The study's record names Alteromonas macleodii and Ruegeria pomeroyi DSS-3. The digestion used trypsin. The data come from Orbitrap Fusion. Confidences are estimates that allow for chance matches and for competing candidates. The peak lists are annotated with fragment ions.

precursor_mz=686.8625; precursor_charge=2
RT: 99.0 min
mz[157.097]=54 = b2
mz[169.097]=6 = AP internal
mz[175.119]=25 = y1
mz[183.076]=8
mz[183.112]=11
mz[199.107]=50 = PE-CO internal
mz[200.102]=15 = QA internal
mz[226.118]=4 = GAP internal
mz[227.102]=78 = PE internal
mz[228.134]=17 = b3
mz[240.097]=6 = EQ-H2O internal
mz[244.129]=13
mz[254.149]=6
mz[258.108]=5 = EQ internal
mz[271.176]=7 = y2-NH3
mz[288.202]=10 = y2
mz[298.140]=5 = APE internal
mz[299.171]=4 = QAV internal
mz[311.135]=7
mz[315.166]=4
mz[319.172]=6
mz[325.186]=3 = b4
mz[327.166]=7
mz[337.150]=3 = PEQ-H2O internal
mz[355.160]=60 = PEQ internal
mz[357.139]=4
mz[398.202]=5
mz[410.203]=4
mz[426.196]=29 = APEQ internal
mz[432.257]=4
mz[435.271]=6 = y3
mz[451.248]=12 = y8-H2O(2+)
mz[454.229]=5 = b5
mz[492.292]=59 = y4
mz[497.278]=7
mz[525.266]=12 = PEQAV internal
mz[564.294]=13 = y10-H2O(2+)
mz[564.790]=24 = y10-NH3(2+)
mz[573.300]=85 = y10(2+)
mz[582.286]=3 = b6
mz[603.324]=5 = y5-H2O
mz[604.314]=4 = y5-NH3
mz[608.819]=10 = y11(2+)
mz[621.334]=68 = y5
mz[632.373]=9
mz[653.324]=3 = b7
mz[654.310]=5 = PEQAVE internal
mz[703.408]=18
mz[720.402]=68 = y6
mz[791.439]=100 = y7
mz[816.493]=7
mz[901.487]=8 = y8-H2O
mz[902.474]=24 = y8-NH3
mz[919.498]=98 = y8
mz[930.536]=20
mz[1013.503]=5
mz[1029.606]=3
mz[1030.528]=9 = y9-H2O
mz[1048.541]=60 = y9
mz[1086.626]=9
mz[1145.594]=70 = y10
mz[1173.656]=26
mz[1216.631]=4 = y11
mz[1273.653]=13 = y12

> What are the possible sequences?
VGAPEQAVEGFLR - secure, 99%

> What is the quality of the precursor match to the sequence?
By calculation the m/z is 686.8646, which means an error of -3.1 ppm.

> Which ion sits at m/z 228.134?
m/z 228.134 is assigned as b3, that is, the first 3 residues (VGA), charge 1+.

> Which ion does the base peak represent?
At m/z 791.439 the ion is y7, which denotes the last 7 residues (AVEGFLR), charge 1+.